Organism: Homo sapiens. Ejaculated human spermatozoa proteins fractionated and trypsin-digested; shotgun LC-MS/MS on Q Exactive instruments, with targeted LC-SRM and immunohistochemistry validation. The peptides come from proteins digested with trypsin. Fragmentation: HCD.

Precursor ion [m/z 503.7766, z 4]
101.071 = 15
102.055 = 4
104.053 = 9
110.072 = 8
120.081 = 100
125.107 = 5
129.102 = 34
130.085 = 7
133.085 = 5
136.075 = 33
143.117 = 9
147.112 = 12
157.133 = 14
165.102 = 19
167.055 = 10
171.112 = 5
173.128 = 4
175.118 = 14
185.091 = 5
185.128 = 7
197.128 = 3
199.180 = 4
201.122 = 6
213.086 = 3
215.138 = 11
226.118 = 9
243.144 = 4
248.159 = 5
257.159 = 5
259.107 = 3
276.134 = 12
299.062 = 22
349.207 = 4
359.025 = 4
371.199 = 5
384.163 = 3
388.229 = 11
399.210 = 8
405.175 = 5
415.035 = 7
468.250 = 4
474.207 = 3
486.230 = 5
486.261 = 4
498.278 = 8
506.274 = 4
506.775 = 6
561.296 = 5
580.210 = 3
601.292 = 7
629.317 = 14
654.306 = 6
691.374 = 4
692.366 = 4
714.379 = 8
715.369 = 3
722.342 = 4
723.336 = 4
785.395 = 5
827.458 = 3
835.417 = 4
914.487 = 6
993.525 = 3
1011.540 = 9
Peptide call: FQELLNKQPSLLN[Deamidated]HTTK
Match probability: 0.99
Chemical formula: C90H146N24O28
Precursor error: +1.7 ppm
Matched intensity: 46%
Backbone bonds with an ion: 12 of 16
Observed mass: 2011.077 Da
Assigned peaks:
101.07	immonium Q
102.06	immonium E
110.07	immonium H
120.08	immonium F
129.10	y1-H2O
130.09	y1-NH3
147.11	y1
248.16	y2
259.11	b2-NH3
276.13	b2
349.21	y3
405.18	b3
468.25	y4-H2O
486.26	y4
506.27	y9²⁺
561.30	y10-H2O²⁺
601.29	y5
691.37	y12²⁺
714.38	y6
827.46	y7
914.49	y8
993.53	y9-H2O
1011.54	y9